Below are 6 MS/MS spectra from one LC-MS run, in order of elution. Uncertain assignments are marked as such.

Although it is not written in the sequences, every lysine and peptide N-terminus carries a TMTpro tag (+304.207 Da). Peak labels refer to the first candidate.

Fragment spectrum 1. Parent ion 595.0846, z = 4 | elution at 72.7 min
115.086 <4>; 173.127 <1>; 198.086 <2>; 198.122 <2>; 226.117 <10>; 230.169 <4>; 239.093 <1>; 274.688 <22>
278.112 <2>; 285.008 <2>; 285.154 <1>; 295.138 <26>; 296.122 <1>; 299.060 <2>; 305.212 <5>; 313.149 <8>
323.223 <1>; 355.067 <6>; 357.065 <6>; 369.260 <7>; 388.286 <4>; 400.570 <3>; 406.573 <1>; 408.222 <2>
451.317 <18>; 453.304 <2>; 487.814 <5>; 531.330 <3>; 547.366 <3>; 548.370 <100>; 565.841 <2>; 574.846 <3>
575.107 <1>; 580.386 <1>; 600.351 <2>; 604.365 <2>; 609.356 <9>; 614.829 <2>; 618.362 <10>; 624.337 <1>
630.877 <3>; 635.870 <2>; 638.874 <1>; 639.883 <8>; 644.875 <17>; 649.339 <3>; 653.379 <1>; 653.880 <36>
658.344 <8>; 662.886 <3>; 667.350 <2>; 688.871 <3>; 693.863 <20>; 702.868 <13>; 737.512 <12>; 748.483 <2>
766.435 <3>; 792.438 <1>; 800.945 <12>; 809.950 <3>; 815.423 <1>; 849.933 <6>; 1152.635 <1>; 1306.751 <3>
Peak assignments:
y1 +K 451.317
y2 +P 548.370
y2^2+ 274.688
y4 +SI 748.483
b1 +K 737.512
b1^2+ 369.260
b3^2+ +PA 453.304
b7^2+ 667.350
b8^2+ +A 702.868
b10^2+ +PQ 815.423
b4-H3PO4^2+ 487.814
b5-H3PO4^2+ 531.330
b6-H3PO4^2+ 574.846
b6-H2O^2+ 614.829
b7-H3PO4^2+ 618.362
b7-H2O^2+ 658.344
b8-H3PO4 1306.751
b8-H3PO4^2+ 653.880
b8-H2O^2+ 693.863
b10-H3PO4^2+ 766.435
b11-H3PO4^2+ 809.950
b11-H2O^2+ 849.933
internal PQ-CO 198.122
internal PQ 226.117
internal PQS-H2O 295.138
internal PQS 313.149
tag ion 305.212
Best match: KPAS(ph)SSSAPQSIPK
Reliability: probable, 95%
Not ruled out: none
Formula: C83[13C]21H177N20[15N]6O33P | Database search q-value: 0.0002

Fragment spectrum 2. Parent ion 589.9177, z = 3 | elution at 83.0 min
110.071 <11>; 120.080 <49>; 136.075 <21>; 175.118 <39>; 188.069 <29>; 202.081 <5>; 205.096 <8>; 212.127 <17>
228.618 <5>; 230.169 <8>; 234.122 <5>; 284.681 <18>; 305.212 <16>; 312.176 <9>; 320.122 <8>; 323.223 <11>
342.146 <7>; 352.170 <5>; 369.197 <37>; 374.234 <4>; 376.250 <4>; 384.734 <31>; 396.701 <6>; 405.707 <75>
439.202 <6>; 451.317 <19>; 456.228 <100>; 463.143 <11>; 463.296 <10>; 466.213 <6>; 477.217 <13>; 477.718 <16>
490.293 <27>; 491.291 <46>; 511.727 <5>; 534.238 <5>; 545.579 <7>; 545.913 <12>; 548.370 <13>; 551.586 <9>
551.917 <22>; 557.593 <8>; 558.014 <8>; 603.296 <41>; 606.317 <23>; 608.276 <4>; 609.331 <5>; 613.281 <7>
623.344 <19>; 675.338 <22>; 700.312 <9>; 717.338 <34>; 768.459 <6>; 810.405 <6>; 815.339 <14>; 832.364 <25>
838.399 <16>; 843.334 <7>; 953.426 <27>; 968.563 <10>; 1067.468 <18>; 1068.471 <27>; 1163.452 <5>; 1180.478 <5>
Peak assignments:
y1 +R 175.118
y2 +H 312.176
y3 +G 369.197
y4 +S 456.228
y4^2+ 228.618
y5 +F 603.296
y6 +N 717.338
y7 +D 832.364
b1 +W 491.291
b2 +D 606.317
y3-NH3 352.170
y4-NH3 439.202
y6-NH3 700.312
y7-NH3 815.339
b3-H3PO4 675.338
b4-H3PO4 838.399
b5-H3PO4 953.426
b6-H3PO4 1067.468
a1 463.296
imm(H) 110.071
imm(F) 120.080
imm(Y) 136.075
tag ion 305.212
Best match: WDS(ph)YDNFSGHR
Reliability: secure, 99%
Not ruled out: none
Formula: C69[13C]7H104N19[15N]2O26P

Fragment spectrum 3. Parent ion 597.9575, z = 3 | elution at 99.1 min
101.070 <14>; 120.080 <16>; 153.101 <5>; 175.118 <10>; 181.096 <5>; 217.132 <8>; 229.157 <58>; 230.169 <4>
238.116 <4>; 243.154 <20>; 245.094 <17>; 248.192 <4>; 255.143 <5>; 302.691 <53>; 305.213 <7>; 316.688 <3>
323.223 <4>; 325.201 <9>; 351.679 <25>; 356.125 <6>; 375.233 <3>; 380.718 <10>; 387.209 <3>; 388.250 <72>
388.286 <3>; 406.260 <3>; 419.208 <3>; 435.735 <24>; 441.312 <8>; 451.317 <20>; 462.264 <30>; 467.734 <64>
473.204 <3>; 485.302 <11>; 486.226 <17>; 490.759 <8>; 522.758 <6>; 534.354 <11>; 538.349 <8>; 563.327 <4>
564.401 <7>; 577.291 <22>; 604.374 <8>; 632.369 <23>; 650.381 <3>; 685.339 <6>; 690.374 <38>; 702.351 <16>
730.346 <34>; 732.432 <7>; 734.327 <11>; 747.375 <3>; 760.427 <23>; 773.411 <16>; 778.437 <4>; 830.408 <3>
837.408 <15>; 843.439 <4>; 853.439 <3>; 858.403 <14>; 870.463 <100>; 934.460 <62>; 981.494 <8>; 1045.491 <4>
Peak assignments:
y1 +R 175.118
y3 +SI 375.233
y4 +S 462.264
y5 +D 577.291
y6 +L 690.374
y7 +M(ox) 837.408
y7^2+ 419.208
y8 +P 934.460
y8^2+ 467.734
b1 +T(ph) 486.226
b3 +PF 730.346
b4 +Q 858.403
y7-CH4SO 773.411
y7-CH4SO^2+ 387.209
y8-CH4SO 870.463
y8-CH4SO^2+ 435.735
y9-NH3 1045.491
y9-H2O^2+ 522.758
b2-H3PO4 485.302
b3-H3PO4 632.369
b4-H3PO4 760.427
a3 702.351
a4 830.408
internal PM(ox) 245.094
internal PM(ox)LD 473.204
imm(Q) 101.070
imm(F) 120.080
tag ion 305.213
Best match: T(ph)PFQPM(ox)LDSSIR
Reliability: secure, 99%
Not ruled out: none
Formula: C69[13C]7H124N17[15N]2O26PS | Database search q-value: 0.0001

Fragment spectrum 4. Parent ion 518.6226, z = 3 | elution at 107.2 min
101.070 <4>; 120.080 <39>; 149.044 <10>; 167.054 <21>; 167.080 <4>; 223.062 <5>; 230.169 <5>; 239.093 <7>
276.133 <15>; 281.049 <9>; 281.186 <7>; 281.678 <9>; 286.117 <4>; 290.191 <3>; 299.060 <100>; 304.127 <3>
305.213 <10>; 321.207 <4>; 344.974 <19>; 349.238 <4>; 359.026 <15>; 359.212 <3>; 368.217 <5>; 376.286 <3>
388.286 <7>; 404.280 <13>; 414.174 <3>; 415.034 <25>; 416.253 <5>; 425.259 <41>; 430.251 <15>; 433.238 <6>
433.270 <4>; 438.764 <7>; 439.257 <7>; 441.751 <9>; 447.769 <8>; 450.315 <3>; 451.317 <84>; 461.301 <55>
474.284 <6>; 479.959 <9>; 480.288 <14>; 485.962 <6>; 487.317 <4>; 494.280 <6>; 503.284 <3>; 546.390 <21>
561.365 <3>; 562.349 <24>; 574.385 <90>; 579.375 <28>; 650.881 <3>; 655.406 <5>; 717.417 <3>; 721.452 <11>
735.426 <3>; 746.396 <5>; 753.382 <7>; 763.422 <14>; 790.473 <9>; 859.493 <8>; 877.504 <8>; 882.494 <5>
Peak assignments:
y1 +K 451.317
y2 +Q 579.375
y2^2+ 290.191
b1 +V 404.280
b2 +G 461.301
b3 +L 574.385
b4 +F 721.452
y2-H2O 561.365
y2-NH3 562.349
y2-NH3^2+ 281.678
y4-H3PO4 735.426
y4-H3PO4^2+ 368.217
y5-H3PO4 882.494
y5-H3PO4^2+ 441.751
b5-H3PO4 790.473
b6-H3PO4 877.504
a1 376.286
a3 546.390
p-H3PO4^3+ 485.962
imm(Q) 101.070
imm(F) 120.080
tag ion 305.213
Best match: VGLFS(ph)SQK
Reliability: uncertain, 55%
Not ruled out: VGLFSS(ph)QK (uncertain, 40%)
The peaks do not settle the modification site.

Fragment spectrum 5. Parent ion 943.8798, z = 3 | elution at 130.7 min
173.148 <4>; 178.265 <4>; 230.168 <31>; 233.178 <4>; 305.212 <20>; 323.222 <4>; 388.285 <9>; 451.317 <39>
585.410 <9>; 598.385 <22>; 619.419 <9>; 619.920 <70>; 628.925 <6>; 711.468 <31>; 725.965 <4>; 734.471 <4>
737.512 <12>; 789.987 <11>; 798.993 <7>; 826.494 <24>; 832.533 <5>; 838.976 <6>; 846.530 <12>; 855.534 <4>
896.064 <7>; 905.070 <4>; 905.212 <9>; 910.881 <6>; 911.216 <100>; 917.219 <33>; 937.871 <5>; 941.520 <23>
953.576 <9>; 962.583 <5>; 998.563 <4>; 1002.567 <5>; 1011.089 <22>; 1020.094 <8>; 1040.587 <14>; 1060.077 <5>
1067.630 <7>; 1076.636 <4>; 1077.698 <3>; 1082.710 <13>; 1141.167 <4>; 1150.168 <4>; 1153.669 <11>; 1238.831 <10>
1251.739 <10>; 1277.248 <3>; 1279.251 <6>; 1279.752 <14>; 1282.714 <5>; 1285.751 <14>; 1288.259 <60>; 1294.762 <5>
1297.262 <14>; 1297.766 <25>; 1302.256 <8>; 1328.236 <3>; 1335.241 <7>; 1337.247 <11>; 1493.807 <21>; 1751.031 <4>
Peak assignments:
y1 +K 451.317
y2 +F 598.385
y3 +L 711.468
y4 +D 826.494
y5 +D 941.520
y6 +V 1040.587
y7 +L 1153.669
y8 +E 1282.714
y10 +PN 1493.807
b1 +K 737.512
b2^2+ +K 585.410
b6^2+ 838.976
b9^2+ +LVD 1002.567
b10^2+ +D 1060.077
b3-H3PO4 1238.831
b3-H3PO4^2+ 619.920
b6-H3PO4^2+ 789.987
b7-H3PO4^2+ 846.530
b8-H3PO4^2+ 896.064
b9-H3PO4^2+ 953.576
b10-H3PO4^2+ 1011.089
b11-H3PO4^2+ 1067.630
b12-H3PO4^2+ 1141.167
p-H3PO4^3+ 911.216
p-H2O^3+ 937.871
tag ion 305.212
Best match: KKS(ph)PNELVDDLFK
Reliability: secure, 99%
Not ruled out: none
Formula: C101[13C]28H214N21[15N]8O37P | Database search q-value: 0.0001

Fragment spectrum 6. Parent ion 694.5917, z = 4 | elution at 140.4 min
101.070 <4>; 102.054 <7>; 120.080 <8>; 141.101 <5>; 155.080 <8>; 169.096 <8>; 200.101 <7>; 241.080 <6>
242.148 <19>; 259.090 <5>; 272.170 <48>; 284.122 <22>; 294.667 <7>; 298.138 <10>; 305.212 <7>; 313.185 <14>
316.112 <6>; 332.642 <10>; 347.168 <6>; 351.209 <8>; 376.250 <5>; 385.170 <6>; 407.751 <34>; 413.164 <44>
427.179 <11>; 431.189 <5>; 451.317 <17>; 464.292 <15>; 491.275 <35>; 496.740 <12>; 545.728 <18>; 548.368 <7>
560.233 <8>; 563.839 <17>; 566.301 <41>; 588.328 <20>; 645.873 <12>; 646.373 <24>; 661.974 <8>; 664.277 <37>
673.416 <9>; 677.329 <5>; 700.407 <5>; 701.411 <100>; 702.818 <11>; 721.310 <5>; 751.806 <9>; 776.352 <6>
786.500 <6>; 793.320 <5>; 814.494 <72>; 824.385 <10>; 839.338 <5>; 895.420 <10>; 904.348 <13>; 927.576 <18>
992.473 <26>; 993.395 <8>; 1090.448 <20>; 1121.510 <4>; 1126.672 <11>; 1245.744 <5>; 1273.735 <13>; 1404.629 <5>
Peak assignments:
y2 +PR 272.170
y5 +PQS(ph) 664.277
y5^2+ 332.642
y6 +E 793.320
y8 +AE 993.395
y9 +P 1090.448
y9^2+ 545.728
y13^2+ 751.806
b1 +A 376.250
b2 +D 491.275
b3 +P 588.328
b4 +L 701.411
b5 +I 814.494
b6 +L 927.576
b8 +QA 1126.672
b9 +F 1273.735
y5-H3PO4 566.301
y7-H3PO4 824.385
y7-H2O 904.348
y8-H3PO4 895.420
y9-H3PO4 992.473
y9-H3PO4^2+ 496.740
y10-H3PO4 1121.510
y13-H3PO4 1404.629
y13-H3PO4^2+ 702.818
y14-H3PO4^2+ 776.352
a4 673.416
a5 786.500
a9 1245.744
internal PA-CO 141.101
internal PG 155.080
internal PA 169.096
internal QA 200.101
internal EE-H2O 241.080
internal LQ 242.148
internal EE 259.090
internal PGE 284.122
internal EPA 298.138
internal LQA 313.185
internal GEE 316.112
internal QAF 347.168
internal PGEE 413.164
internal EEPA 427.179
internal FPGE 431.189
imm(Q) 101.070
imm(E) 102.054
imm(F) 120.080
tag ion 305.212
Best match: ADPLILQAFPGEEPAEEPQS(ph)PR
Reliability: secure, 98%
Not ruled out: none
Formula: C114[13C]7H189N28[15N]2O42P | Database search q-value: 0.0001

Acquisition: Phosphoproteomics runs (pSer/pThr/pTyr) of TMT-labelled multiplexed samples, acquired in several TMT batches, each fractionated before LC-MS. Sample details: fraction: 7. Enzymatic digestion was performed using trypsin. Precursor fragmentation: HCD.